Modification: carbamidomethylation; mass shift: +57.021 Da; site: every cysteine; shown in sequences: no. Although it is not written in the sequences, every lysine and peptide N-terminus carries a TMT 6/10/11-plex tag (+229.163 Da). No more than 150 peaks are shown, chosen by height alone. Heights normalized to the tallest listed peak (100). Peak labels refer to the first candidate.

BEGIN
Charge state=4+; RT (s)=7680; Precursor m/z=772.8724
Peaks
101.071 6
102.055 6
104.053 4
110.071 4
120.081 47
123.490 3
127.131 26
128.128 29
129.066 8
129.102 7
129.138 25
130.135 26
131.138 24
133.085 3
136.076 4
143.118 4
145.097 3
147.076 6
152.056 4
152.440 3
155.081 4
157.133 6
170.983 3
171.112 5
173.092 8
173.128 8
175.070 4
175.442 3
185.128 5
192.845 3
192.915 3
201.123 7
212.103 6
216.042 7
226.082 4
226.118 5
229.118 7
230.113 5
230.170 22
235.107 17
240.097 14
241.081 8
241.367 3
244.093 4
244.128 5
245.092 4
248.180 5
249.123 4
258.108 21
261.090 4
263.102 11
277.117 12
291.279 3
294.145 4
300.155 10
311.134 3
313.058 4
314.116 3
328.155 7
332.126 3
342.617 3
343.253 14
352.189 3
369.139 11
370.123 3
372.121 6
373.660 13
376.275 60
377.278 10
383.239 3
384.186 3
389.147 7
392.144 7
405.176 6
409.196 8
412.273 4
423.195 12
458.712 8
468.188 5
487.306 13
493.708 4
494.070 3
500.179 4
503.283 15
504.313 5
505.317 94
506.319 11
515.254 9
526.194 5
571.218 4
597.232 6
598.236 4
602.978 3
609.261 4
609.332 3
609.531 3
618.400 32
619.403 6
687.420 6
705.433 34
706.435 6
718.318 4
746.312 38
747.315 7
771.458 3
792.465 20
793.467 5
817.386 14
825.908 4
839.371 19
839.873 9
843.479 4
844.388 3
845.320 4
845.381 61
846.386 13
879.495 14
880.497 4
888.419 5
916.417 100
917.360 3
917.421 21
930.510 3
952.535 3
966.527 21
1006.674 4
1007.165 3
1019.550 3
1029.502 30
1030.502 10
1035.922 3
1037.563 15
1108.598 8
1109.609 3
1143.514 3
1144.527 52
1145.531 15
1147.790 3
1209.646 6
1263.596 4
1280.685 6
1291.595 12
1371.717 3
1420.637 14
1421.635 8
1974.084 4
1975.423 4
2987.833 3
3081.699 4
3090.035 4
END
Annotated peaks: y1 +K 376.28; y2 +E 505.32; y3 +L 618.40; y4 +S 705.43; y5 +S 792.47; y6 +S 879.50; y7 +S 966.53; y8 +A 1037.56; y9 +A 1108.60; y10 +T 1209.65; y11 +A 1280.69; b1 +L 343.25; b2 +C 503.28; b3 +Y[Phospho] 746.31; b4 +V 845.38; b5 +A 916.42; b6 +L 1029.50; b7 +D 1144.53; b8 +F 1291.60; b9 +E 1420.64; y2-H2O 487.31; y4-H2O 687.42; y8-H2O 1019.55; y14-H2O 2+ 825.91; a3 718.32; a4 817.39; a5 888.42; a8 1263.60; int. VA-CO 143.12; int. AT-CO 145.10; int. SS-CO 147.08; int. AT-H2O 155.08; int. AL-CO 157.13; int. VA 171.11; int. AT 173.09; int. SL-CO 173.13; int. SS 175.07; int. AL 185.13; int. SL 201.12; int. AAS-H2O 212.10; int. ATA-H2O 226.12; int. LD 229.12; int. AAS 230.11; int. DF-CO 235.11; int. EQ-H2O 240.10; int. ATA 244.13; int. FE-CO 249.12; int. EQ 258.11; int. EM 261.09; int. DF 263.10; int. FE 277.12; int. ALD 300.16; int. EMA-H2O 314.12; int. EMA 332.13; int. QEM 389.15; int. DFE 392.14; int. FEQ 405.18; Q immonium 101.07; E immonium 102.06; M immonium 104.05; F immonium 120.08; Y immonium 136.08; Y(ph) immonium 216.04; whole tag 230.17; reporter ion 127.13; reporter ion 128.13; reporter ion 129.14; reporter ion 130.14; reporter ion 131.14; y1 isotope 377.28; y2 isotope 506.32; y3 isotope 619.40; y4 isotope 706.44; b3 isotope 747.32; y5 isotope 793.47; b4 isotope 846.39; y6 isotope 880.50; b5 isotope 917.42; b6 isotope 1030.50; y9 isotope 1109.61; b7 isotope 1145.53; b9 isotope 1421.64
Suggested sequence: LCY[Phospho]VALDFEQEMATAASSSSLEK [confident, 99%]
Mods: phosphorylation on Y3; Calculated mass: 3087.4588 Da; Matched intensity: 80%; Observed mass: 3087.460 Da

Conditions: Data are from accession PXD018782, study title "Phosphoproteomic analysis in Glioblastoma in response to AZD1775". The material is from Homo sapiens. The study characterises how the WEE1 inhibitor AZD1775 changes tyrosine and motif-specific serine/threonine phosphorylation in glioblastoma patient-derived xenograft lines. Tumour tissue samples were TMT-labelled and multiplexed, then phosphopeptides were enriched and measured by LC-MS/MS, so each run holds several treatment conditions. Enzyme used for proteolysis: trypsin. Fragmentation method: HCD.